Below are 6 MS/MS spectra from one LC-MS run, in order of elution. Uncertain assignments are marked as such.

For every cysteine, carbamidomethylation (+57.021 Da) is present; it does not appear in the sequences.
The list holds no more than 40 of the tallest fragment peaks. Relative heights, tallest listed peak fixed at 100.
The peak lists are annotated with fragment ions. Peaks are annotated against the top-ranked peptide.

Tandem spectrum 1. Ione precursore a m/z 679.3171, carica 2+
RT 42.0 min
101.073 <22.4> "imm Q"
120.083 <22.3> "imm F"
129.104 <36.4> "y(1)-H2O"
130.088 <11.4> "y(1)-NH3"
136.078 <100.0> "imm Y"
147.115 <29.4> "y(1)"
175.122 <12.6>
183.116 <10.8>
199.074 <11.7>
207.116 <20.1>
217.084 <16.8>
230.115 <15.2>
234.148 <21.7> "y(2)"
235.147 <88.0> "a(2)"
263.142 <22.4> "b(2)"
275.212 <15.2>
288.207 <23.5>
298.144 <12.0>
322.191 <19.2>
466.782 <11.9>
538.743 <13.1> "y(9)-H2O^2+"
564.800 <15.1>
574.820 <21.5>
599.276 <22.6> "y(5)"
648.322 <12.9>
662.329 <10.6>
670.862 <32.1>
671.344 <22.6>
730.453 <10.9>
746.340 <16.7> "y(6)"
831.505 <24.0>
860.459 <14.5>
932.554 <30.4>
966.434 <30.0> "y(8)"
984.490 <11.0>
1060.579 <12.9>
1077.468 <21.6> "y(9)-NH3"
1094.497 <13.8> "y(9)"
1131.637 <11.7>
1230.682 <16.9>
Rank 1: YVQGYFSYDSK as its M+1 isotope (high, 99%)
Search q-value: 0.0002; Taxon: Carnobacterium maltaromaticum; Measured neutral mass: 1356.620 Da (M+1 peak)

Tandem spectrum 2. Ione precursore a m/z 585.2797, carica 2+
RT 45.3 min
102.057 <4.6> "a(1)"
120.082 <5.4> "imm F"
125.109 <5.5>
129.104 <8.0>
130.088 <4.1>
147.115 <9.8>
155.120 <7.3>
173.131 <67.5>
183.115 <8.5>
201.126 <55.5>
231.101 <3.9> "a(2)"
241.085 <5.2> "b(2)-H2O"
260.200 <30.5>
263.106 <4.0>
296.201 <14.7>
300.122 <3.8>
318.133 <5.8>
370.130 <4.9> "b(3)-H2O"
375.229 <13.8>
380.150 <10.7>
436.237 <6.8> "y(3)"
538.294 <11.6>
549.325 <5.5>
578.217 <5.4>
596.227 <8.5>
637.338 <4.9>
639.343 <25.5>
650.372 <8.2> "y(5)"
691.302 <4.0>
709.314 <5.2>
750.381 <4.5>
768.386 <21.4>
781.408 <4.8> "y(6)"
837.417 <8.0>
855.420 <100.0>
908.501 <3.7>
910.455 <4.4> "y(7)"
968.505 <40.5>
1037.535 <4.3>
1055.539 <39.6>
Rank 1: EEEMTIFNR as its M+1 isotope (medium, 75%); else something unlisted (very low, 25%)
Measured neutral mass: 1168.545 Da (M+1 peak)

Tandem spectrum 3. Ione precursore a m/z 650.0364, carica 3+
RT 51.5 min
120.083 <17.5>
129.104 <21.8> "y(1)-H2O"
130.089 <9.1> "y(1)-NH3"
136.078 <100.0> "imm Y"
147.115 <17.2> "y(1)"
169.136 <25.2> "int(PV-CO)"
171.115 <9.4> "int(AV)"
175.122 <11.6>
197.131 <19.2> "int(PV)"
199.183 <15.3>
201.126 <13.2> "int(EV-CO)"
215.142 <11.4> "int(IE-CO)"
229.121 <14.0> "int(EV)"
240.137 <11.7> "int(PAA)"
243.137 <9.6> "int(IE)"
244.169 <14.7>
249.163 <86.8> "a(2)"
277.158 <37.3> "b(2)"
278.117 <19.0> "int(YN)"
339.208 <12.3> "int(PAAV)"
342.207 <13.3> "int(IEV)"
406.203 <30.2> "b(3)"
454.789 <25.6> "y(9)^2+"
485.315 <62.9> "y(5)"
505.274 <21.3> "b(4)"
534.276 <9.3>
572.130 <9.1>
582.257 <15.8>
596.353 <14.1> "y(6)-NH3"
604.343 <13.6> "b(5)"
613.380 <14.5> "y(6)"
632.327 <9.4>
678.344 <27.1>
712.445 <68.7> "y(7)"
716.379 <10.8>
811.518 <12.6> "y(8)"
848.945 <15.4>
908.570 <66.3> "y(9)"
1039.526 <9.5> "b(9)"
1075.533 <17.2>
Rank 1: YIEVVGTYNPVVQPAAVK as its M+1 isotope (high, 99%)
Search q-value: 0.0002; Taxon: Carnobacterium maltaromaticum; Measured neutral mass: 1947.087 Da (M+1 peak)

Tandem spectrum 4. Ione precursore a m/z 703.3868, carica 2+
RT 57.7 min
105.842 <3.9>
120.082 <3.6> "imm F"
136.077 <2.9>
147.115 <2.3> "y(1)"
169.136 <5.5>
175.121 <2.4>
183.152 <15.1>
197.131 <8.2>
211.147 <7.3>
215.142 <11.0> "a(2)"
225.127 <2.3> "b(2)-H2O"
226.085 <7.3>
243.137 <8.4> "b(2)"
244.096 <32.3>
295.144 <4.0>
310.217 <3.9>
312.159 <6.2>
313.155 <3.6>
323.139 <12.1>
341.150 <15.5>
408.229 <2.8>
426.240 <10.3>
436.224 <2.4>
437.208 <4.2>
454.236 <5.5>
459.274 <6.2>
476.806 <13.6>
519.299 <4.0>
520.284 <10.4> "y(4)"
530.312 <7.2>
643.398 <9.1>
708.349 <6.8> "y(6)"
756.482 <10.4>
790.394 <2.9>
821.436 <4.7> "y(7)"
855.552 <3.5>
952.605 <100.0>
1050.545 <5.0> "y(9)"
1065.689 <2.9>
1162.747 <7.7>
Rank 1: ELLTQLGMPFQ(+0.98)K (medium, 80%); else something unlisted (very low, 20%)
Measured neutral mass: 1404.759 Da

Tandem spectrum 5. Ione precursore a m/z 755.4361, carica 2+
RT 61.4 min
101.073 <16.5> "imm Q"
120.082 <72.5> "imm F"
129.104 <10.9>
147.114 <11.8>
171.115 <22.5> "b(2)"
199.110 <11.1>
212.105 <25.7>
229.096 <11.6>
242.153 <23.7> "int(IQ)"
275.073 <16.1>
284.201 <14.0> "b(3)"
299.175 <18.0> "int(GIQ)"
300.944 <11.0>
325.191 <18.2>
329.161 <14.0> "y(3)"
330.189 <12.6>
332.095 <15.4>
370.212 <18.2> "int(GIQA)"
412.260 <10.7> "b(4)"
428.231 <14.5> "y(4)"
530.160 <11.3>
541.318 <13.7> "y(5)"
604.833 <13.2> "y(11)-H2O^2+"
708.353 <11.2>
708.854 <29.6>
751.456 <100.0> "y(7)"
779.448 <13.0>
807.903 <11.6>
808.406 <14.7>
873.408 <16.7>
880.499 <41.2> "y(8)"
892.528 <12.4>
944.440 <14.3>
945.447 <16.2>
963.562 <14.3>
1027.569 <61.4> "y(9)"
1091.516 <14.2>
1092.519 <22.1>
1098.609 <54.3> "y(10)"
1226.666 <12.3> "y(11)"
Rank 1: LGIQAFEPILVD(-18.01)GR (fairly high, 85%); else something unlisted (very low, 15%)
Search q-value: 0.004; Taxon: Carnobacterium maltaromaticum; Measured neutral mass: 1508.858 Da

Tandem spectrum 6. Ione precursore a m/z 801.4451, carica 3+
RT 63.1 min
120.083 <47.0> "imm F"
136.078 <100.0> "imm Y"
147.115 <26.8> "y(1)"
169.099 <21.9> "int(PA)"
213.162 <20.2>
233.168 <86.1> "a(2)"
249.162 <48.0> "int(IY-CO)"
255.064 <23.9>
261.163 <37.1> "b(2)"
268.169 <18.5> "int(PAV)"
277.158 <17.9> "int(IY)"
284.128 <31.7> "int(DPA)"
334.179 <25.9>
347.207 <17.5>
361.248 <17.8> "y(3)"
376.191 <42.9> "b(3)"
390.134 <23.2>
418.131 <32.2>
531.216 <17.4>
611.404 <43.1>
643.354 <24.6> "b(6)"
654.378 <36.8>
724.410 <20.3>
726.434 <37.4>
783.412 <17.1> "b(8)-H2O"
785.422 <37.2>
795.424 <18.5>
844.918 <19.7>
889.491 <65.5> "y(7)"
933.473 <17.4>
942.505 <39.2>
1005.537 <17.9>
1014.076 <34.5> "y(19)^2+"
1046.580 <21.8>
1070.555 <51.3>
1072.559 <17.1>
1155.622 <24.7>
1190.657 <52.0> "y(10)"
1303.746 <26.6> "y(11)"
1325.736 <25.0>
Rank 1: IFDPAVGTANLLSTIYN(+0.98)HLTLK (fairly high, 90%)
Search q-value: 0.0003; Taxon: Carnobacterium maltaromaticum; Measured neutral mass: 2401.313 Da

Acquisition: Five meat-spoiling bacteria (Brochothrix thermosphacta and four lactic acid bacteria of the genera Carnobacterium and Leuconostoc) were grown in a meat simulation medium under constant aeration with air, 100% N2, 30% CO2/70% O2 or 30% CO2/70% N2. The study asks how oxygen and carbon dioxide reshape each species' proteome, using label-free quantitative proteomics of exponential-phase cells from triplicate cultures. Experimental condition: material: bacterial cells; medium: meat simulation medium; time: exponential growth phase. Proteins were subjected to digestion with trypsin. How were the spectra acquired? On Q Exactive HF-X, using HCD.